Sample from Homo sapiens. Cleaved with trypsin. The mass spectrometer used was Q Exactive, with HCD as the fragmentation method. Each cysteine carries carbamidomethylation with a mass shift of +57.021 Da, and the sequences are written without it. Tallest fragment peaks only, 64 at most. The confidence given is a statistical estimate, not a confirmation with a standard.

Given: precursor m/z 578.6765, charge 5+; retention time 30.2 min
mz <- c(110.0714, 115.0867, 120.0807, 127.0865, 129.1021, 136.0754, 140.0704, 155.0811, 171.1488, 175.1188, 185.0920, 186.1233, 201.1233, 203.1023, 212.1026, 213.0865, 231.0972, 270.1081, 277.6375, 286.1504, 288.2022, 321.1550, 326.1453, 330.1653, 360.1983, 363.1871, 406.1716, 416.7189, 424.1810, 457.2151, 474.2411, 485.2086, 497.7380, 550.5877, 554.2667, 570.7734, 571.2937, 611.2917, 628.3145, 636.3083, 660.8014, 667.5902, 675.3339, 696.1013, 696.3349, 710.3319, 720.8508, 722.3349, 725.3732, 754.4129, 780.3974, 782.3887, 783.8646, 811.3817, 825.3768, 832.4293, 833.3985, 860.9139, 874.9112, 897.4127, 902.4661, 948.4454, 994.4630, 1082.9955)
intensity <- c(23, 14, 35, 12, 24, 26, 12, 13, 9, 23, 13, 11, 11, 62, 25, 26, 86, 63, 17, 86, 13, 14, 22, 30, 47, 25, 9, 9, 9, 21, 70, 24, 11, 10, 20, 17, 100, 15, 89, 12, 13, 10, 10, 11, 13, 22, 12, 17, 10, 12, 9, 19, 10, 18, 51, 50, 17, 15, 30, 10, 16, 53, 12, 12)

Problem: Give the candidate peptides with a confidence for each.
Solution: TEVVCKQCEAHLGHVFPDGPGPNGQR (99%)

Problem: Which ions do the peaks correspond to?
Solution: 110.0714 is Imm-H, 120.0807 is Imm-F, 127.0865 is int. GP-CO, 155.0811 is int. GP, 175.1188 is y1, 203.1023 is a2, 212.1026 is int. PN, 213.0865 is b2-H2O, 231.0972 is b2, 270.1081 is int. PDG, 277.6375 is y5-NH3²⁺, 286.1504 is y5²⁺, 326.1453 is int. GPNG, 330.1653 is b3, 360.1983 is y3, 363.1871 is y7²⁺, 424.1810 is int. PDGPG, 457.2151 is y4-NH3, 474.2411 is y4, 497.7380 is y10²⁺, 550.5877 is b14³⁺, 554.2667 is y5-NH3, 571.2937 is y5, 611.2917 is y6-NH3, 628.3145 is y6, 722.3349 is b19³⁺, 725.3732 is y7, 782.3887 is y8, 825.3768 is b14²⁺, 874.9112 is b15²⁺, 897.4127 is y9, 948.4454 is b16²⁺, 994.4630 is y10, 1082.9955 is b19²⁺

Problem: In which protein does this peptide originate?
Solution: Methionine-R-sulfoxide reductase B2, mitochondrial (MSRB2, Q9Y3D2), residues 142 to 167.

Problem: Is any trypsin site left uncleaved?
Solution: No cut occurred after K6, so the count is 1.

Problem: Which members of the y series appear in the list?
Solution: y1, y3, y4, y5, y6, y7, y8, y9 and y10.